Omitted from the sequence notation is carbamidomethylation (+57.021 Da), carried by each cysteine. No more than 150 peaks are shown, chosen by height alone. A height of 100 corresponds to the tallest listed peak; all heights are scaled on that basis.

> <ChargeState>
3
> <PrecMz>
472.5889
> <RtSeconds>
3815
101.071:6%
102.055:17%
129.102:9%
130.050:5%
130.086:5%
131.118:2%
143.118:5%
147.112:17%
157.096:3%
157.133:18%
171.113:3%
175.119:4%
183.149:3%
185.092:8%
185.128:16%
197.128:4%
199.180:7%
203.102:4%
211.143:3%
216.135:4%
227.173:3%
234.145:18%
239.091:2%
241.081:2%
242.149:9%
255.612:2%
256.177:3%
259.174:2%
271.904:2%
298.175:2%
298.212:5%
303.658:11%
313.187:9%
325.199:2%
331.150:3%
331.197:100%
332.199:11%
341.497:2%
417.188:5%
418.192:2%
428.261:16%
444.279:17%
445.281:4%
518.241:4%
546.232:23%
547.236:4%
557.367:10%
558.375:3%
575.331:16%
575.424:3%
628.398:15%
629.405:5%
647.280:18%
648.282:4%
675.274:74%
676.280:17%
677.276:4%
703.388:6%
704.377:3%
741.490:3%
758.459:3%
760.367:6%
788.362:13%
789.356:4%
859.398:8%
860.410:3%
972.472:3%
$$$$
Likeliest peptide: unassigned
Neutral mass: 1414.745 Da

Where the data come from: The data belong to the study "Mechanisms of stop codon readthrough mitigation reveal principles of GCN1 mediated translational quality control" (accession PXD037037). The study's record names Caenorhabditis elegans and Homo sapiens. Protein cleavage by trypsin. The peptide ions were fragmented by HCD; the mass spectrometer was Q Exactive HF.